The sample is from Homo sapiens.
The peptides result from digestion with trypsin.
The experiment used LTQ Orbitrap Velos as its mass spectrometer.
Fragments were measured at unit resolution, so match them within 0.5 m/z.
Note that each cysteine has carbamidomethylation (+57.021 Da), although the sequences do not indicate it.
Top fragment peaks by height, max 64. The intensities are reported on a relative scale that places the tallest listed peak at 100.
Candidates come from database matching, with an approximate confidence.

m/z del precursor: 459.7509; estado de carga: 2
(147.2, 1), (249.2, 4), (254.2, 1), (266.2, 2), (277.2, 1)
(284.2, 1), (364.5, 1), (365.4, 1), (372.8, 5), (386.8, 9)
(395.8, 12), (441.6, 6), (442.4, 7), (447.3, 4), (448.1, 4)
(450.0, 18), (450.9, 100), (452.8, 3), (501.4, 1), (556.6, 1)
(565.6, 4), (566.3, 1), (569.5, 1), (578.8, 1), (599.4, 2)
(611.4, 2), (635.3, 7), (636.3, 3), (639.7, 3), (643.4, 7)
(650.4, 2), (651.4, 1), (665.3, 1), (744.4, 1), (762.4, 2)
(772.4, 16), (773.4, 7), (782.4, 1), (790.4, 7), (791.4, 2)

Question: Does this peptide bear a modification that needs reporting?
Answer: No modification to report.

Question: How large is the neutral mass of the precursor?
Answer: 917.487 Da, from (m/z − 1.00728) × 2.

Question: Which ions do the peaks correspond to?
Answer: y3 at 447.3, b5 at 635.3, b6 at 772.4, b6^2 at 386.8, p-H2O^2 at 450.9, b5 13C at 636.3, b6 13C at 773.4

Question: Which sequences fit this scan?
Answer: RPFAYHK [0.99]

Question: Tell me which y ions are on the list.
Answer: y3.